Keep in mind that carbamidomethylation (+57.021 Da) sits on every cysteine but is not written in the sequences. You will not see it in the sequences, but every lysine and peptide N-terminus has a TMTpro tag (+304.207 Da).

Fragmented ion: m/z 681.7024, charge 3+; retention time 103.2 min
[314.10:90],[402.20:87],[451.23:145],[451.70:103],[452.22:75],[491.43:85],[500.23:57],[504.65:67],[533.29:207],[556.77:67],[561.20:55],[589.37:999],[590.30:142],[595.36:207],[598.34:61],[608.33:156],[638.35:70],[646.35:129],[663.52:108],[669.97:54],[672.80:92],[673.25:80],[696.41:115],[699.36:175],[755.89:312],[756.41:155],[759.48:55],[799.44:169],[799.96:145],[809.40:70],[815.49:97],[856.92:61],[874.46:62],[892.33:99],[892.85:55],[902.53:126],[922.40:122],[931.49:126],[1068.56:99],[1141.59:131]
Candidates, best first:
1. GAGVPESPLGDLISDAQL - 90%
Modifications: only the fixed ones | Precursor mass error: -0.1 ppm | Intensity explained: 57% | Bond coverage: 11 of 17 | Protein match: 5'-nucleotidase (KY5_3801c, A0A291QAT5) | Location: 417-434 | Neutral mass: 2042.085 Da | Peptide ends: one end was not made by the enzyme | Stretches of unproven order: G1-V4, P5-E6, P8-L9, Q17-L18
Fragment ions: 314.10: y(3)-NH3; 533.29: y(5); 556.77: b(9)(2+); 589.37: b(4); 590.30: b(4) iso1; 646.35: y(6); 699.36: b(12)(2+); 755.89: b(13)(2+); 759.48: y(7); 799.44: b(14)(2+); 815.49: b(6); 856.92: b(15)(2+); 874.46: y(8); 892.33: b(16)(2+); 902.53: b(7); 931.49: y(9); 1141.59: y(11)

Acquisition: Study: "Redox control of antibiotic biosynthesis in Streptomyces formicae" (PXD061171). This one is from Streptomyces formicae. Experimental condition: material: whole-cell biomass; medium: SFM agar; time: 5 days growth. The peptides result from digestion with trypsin. Spectra from Orbitrap Eclipse, fragmentation method CID. Expect fragment mass errors of up to 0.5 m/z.